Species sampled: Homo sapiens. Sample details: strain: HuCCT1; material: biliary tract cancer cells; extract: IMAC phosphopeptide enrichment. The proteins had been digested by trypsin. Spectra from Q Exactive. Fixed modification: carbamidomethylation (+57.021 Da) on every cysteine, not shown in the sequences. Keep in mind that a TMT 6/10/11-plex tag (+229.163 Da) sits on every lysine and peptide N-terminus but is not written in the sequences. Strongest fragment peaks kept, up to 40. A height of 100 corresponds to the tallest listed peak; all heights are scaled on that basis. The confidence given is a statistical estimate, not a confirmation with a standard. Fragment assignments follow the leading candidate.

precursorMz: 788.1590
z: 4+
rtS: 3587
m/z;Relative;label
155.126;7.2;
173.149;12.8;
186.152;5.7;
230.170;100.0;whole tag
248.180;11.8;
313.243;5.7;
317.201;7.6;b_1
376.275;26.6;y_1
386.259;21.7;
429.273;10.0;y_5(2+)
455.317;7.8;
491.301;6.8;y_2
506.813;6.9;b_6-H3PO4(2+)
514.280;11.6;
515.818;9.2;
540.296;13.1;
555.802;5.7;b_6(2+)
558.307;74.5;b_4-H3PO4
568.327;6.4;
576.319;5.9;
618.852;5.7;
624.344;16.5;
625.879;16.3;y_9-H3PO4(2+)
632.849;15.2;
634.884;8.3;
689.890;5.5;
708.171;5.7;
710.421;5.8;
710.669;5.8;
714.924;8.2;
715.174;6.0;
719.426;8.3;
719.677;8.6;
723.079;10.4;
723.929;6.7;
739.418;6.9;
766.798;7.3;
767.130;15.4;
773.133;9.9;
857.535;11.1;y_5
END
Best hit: SGTT[Phospho]PKPVINST[Phospho]PGRT[Phospho]PLRDK (long shot); SGTTPKPVINS[Phospho]T[Phospho]PGRT[Phospho]PLRDK (long shot); SGTT[Phospho]PKPVINS[Phospho]TPGRT[Phospho]PLRDK (long shot); SGT[Phospho]TPKPVINST[Phospho]PGRT[Phospho]PLRDK (long shot)
Measured neutral mass: 3148.607 Da